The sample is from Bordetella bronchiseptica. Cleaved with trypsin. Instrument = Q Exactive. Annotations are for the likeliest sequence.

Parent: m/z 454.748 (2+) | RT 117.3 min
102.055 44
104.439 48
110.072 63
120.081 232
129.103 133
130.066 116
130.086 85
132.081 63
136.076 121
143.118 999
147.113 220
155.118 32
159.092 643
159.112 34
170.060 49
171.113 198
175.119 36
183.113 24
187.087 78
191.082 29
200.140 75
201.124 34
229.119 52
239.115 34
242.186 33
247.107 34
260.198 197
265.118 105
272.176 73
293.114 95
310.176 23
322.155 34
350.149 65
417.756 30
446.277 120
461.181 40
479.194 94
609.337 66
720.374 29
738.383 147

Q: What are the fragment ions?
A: y1+ (147.113), y2+ (260.198), y3+ (446.277), y4+ (609.337), y5+ (738.383), b2+ (171.113), y1-H2O+ (129.103), y1-NH3+ (130.086), y2-H2O+ (242.186), y5-H2O+ (720.374), a2+ (143.118), internal VE-CO (201.124), internal VE (229.119), internal EY-CO (265.118), internal EY (293.114), internal YW-CO (322.155), internal YW (350.149), internal EYW-H2O (461.181), internal EYW (479.194), imm E (102.055), imm Y (136.076), imm W (159.092)

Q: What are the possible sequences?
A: AVEYWLK
Chance of being right: 99%

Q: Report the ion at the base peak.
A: That's a2+ at m/z 143.118, in other words the first 2 residues (AV), charge 1+, minus CO.